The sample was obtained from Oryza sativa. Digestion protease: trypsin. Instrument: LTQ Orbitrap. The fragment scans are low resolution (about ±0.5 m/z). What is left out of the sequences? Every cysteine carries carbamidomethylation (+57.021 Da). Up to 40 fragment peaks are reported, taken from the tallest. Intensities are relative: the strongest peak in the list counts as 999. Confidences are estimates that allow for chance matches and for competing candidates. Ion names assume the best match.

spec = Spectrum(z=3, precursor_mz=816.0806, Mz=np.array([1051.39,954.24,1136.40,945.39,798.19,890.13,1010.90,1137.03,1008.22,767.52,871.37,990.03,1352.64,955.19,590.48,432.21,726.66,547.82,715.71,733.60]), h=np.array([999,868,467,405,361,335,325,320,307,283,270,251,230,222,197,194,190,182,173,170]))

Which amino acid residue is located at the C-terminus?
Arginine, symbol R.

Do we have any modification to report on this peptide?
The answer is no.

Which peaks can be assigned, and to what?
432.21 = y4; 590.48 = y6 +SA; 547.82 = y10++; 798.19 = y14++; 890.13 = y16++ +SP; 954.24 = y18++ +GA; 1010.90 = y19++ +I; 1352.64 = b13; 733.60 = b14++ +I; 871.37 = b16++ +FE; 1008.22 = b19++ +DSA; 1051.39 = b20++ +S; 1136.40 = b22++ +GI

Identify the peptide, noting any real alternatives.
#1 ALELIGASPDHTFIFEDSASGIR - high

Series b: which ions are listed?
b13, b14, b16, b19, b20 and b22.